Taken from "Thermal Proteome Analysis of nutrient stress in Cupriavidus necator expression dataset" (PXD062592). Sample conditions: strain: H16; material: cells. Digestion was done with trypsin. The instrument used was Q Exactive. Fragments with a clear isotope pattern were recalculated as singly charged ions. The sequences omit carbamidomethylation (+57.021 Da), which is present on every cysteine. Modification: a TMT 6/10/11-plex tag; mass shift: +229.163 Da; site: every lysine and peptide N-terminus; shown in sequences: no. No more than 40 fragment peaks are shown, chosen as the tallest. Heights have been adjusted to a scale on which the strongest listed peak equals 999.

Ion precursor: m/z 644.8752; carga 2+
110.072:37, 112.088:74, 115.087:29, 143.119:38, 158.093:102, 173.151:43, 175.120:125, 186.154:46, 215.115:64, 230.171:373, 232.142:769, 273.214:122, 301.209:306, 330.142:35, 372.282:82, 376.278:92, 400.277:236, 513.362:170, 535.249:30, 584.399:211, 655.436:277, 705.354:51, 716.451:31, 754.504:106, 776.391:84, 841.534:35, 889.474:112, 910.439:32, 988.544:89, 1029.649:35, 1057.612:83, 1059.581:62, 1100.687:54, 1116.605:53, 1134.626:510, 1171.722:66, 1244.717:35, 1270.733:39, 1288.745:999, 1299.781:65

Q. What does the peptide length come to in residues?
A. Residues: 11.

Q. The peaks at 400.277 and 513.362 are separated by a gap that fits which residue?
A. The gap is 113.085, which matches leucine or isoleucine (L/I), residue mass 113.084.

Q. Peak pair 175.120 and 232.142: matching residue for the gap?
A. Spacing 57.022 -> glycine (G), residue mass 57.021.

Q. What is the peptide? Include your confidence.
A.
  AVLAAVSTDGR (0.99)

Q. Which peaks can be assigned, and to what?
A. 175.120 (y1 +R); 232.142 (y2 +G); 535.249 (y5 +STD); 705.354 (y7 +AV); 776.391 (y8 +A); 889.474 (y9 +L); 988.544 (y10 +V); 301.209 (b1 +A); 400.277 (b2 +V); 513.362 (b3 +L); 584.399 (b4 +A); 655.436 (b5 +A); 754.504 (b6 +V); 841.534 (b7 +S); 1057.612 (b9 +TD); 158.093 (y1-NH3); 215.115 (y2-NH3); 330.142 (y3-NH3); 273.214 (a1); 372.282 (a2); 1288.745 (precursor); 112.088 (imm(R-NH3)); 230.171 (intact tag)

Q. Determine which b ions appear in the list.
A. b1, b2, b3, b4, b5, b6, b7 and b9.

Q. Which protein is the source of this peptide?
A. Tol-Pal system protein TolB (tolB, Q0K7W5), residues 425 to 435.

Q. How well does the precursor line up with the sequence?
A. The error is +0.7 ppm, given a calculated m/z of 644.8748.

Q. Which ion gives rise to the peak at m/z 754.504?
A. What appears at m/z 754.504 is b6, namely the first 6 residues (AVLAAV), charge 1+.